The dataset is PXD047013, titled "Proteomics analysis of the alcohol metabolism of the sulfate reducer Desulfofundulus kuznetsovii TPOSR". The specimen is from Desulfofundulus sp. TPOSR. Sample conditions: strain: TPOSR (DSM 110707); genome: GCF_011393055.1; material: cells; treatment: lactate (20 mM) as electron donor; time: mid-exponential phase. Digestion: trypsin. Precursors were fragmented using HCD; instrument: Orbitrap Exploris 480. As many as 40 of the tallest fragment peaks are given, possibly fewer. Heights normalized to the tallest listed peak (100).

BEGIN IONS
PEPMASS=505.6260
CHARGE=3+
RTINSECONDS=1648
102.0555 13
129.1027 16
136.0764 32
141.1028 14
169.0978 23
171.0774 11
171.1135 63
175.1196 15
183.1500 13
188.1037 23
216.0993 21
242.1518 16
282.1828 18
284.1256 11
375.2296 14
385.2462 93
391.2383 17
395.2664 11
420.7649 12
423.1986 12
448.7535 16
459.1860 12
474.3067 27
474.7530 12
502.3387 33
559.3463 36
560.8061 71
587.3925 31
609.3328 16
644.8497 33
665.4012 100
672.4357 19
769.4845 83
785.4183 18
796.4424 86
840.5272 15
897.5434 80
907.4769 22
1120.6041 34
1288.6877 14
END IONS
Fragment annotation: 385.2462 [y7^2+], 769.4845 [y7], 897.5434 [y9], 559.3463 [y5], 644.8497 [y12^2+], 502.3387 [y4], 672.4357 [y6], 175.1196 [y1], 840.5272 [y8], 1288.6877 [y12], 102.0555 [immonium E], 420.7649 [y8^2+]
First choice: LIEDFGAPIGLTIR
Chance of being right: 60%
Alternatives: LIEDFGAIPGLTIR (15%); something unlisted (25%)
Measured neutral mass: 1513.856 Da